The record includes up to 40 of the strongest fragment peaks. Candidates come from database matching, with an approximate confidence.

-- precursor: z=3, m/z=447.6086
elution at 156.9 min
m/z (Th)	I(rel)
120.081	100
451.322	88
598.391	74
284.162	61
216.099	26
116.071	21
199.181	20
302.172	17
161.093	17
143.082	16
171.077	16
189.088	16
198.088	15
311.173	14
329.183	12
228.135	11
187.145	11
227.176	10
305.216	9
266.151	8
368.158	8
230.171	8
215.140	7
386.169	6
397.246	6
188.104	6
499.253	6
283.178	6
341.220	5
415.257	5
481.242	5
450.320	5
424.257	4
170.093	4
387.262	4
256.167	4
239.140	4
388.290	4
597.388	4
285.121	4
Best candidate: STLINTLFK(+304.21) [secure]
PTMs: a TMTpro tag on K9 | Monoisotopic mass: 1339.8036 Da | Share of listed intensity explained: 82% | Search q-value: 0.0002 | Source protein: Septin-9 (Septin9, Q80UG5) | Position in protein: 310-318 | Observed mass: 1339.804 Da | Order not shown by the fragments: S1-T2, N5-L7
Fragment assignments: 120.08 F immonium, 161.09 a(2), 171.08 b(2)-H2O, 187.15 internal TL-CO, 188.10 internal NT-CO, 189.09 b(2), 198.09 internal NT-H2O, 199.18 internal LI-CO, 215.14 internal TL, 216.10 internal NT, 227.18 internal LI, 228.14 internal IN, 284.16 b(3)-H2O, 302.17 b(3), 305.22 tag ion, 311.17 internal INT-H2O, 329.18 internal INT, 341.22 internal LIN, 387.26 a(4), 397.25 b(4)-H2O, 415.26 b(4), 451.32 y(1), 598.39 y(2)

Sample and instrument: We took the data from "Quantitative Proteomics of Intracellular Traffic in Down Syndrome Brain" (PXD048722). In terms of species, the sample is from Mus musculus. Conditions of this sample: strain: Ts65Dn x B6C3F1 offspring; material: cerebral cortex synaptic fraction; extract: Triton-insoluble synaptic fraction. Cleavage enzyme: trypsin. Instrument for these spectra: Orbitrap Fusion.